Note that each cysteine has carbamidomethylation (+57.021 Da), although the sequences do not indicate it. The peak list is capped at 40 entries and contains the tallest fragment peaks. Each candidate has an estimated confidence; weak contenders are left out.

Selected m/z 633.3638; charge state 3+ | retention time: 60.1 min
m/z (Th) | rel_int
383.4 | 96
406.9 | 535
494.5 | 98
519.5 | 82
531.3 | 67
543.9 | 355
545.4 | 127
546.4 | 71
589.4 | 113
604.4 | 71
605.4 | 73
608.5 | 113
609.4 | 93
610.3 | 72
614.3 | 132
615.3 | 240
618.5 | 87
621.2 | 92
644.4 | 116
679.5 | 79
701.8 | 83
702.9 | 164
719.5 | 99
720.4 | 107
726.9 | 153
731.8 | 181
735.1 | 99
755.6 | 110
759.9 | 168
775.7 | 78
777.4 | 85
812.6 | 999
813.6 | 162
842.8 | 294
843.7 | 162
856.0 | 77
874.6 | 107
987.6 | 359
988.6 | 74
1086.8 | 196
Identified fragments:
ion	m/z
y(4)	531.3
y(5) +L	644.4
y(7) +PA	812.6
y(7)++	406.9
b(8)	874.6
b(9) +L	987.6
b(9)++	494.5
b(10) +V	1086.8
b(10)++	543.9
a(6)	589.4
y(7) isotope	813.6
b(9) isotope	988.6
Candidate: AVLAVYEQLVPALDQLR 90%
Theoretical neutral mass: 1897.0673 Da
Share of listed intensity explained: 49%
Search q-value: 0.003
Protein match: Fumarate hydratase class II (fumC, P07343)
Precursor neutral mass: 1897.070 Da

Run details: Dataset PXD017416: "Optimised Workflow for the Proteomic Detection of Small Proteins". The sample is from Bacillus subtilis subsp. subtilis str. 168. The sample: strain: 168 trp+; material: cells (intracellular proteins); extract: Arg-C digest; method: LTQ Orbitrap Elite, CID. Fragmentation technique: CID. MS2 resolution: low (0.5 m/z tolerance).